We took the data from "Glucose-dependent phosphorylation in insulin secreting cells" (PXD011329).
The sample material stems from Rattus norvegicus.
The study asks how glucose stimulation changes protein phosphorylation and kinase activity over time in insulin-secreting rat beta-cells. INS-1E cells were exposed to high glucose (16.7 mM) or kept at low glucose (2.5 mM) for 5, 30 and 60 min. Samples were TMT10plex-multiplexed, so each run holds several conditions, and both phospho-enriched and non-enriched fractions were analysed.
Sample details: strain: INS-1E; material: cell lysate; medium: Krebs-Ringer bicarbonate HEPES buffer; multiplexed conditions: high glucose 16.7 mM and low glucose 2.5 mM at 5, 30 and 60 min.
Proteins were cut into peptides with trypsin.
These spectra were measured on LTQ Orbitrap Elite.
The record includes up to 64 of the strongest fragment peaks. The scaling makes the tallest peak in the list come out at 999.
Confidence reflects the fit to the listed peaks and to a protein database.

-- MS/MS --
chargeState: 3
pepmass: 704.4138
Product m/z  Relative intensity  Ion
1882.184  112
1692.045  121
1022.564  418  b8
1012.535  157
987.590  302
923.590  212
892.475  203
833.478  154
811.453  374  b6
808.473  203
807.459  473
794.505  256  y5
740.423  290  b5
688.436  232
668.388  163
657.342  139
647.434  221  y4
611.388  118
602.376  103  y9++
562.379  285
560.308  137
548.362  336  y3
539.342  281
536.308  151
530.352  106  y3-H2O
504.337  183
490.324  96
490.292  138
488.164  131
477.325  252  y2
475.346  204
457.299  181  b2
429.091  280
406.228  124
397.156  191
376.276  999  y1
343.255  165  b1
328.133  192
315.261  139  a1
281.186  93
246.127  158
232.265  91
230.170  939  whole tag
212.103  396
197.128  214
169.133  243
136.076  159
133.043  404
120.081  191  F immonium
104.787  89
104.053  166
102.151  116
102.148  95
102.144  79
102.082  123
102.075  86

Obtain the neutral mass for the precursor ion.
In daltons, 2110.220, from (m/z − 1.00728) × 3.

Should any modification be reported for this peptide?
Yes, modified as follows: a TMT 6/10/11-plex tag on the N-terminus and a TMT 6/10/11-plex tag on K16.

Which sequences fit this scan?
[TMT6plex]-LNPADAPNPVVFVATK[TMT6plex]
How sure: very strong, 99%

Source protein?
Metastasis-associated gene family, member 2 (Mta2, B2GV01), residues 596 to 611.

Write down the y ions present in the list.
y1, y2, y3, y4, y5 and y9.

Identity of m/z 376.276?
The ion y1 gives the peak at m/z 376.276; it corresponds to the last residue (K), charge 1+.